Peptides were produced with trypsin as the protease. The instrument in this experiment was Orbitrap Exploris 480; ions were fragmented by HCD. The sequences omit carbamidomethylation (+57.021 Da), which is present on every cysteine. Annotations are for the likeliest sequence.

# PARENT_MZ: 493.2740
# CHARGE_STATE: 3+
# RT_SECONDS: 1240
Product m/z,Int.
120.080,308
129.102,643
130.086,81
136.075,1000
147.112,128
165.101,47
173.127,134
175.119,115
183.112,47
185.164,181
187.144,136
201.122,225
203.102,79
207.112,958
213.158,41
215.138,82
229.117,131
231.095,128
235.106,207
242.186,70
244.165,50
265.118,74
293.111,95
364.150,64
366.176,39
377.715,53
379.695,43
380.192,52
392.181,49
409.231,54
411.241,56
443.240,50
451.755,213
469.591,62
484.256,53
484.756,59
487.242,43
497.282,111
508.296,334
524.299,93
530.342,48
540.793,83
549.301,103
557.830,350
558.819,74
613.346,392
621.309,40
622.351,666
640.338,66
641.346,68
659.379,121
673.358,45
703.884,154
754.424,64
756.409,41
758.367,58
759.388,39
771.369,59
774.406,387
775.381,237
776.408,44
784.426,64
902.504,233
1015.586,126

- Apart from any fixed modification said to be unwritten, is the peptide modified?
  No, none to report.

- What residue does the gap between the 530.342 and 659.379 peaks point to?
  The gap equals 129.037 and corresponds to glutamate (E), which has a residue mass of 129.043.

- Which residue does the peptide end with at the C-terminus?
  K (lysine).

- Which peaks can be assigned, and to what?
  imm(Y) at 136.075, a2 at 207.112, y10++ at 622.351, y1-H2O at 129.102, y10-H2O++ at 613.346, y6 at 774.406, y9++ at 557.830, y8++ at 508.296, y7 at 902.504, internal EV-CO at 201.122, y7++ at 451.755, b2 at 235.106, internal VL-CO at 185.164, y11++ at 703.884, internal EV at 229.117, y1 at 147.112, y8 at 1015.586, y5 at 659.379, internal YE at 293.111, y1-NH3 at 130.086, internal YE-CO at 265.118, internal LK at 242.186, b3 at 364.150, y11+++ at 469.591, y7-NH3++ at 443.240, internal YEV at 392.181, y4 at 530.342, internal VL at 213.158

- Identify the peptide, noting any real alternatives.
  AYEVLKDENLRK (99%)